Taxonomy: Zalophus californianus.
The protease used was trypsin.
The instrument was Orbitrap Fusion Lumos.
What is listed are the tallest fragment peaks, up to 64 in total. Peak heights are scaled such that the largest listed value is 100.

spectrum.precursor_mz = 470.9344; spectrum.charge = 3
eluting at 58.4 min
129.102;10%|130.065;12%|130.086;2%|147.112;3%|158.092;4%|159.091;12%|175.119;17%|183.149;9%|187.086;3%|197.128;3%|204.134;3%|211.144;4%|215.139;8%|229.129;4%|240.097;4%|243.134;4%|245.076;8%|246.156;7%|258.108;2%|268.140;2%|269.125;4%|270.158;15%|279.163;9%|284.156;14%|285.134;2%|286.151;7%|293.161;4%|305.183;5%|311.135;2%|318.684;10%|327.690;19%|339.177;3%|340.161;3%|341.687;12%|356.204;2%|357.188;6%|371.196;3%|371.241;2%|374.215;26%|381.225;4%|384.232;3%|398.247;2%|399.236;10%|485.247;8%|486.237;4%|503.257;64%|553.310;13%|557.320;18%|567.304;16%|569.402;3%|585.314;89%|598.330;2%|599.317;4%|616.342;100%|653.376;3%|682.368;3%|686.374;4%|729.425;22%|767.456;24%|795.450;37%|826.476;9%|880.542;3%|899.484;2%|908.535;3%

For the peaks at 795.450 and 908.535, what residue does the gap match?
The difference is 113.085, which corresponds to leucine or isoleucine (L/I), residue mass 113.084.

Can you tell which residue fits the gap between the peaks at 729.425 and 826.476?
gap=97.051; residue=proline (P); residue mass=97.053

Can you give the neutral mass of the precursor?
1409.781 Da, the result of (m/z minus 1.00728) times 3.

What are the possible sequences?
ERLWPLLEQAR
Certainty: high, 99%
Could also be: none

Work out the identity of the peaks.
158.09 is y1-NH3, 159.09 is imm(W), 175.12 is y1, 183.15 is int PL-CO, 211.14 is int PL, 215.14 is int LE-CO, 229.13 is y2-NH3, 240.10 is int EQ-H2O, 243.13 is int LE, 246.16 is y2, 258.11 is int EQ, 268.14 is b2-H2O, 269.13 is b2-NH3, 284.16 is b4-H2O++, 286.15 is b2, 293.16 is b4++, 341.69 is b5++, 356.20 is y3-H2O, 357.19 is y3-NH3, 371.20 is int LEQ, 371.24 is a3, 374.22 is y3, 381.23 is b3-H2O, 399.24 is b3, 485.25 is y4-H2O, 503.26 is y4, 557.32 is a4, 567.30 is b4-H2O, 585.31 is b4, 598.33 is y5-H2O, 599.32 is y5-NH3, 616.34 is y5, 682.37 is b5, 729.43 is y6, 767.46 is a6, 795.45 is b6, 826.48 is y7, 880.54 is a7, 908.54 is b7

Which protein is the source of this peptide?
Apolipoprotein E (APOE, Q7M2U7), residues 209 to 219.

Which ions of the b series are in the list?
b2, b3, b4, b5, b6 and b7.

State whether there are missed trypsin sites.
The enzyme failed to cut after R2, giving a count of 1.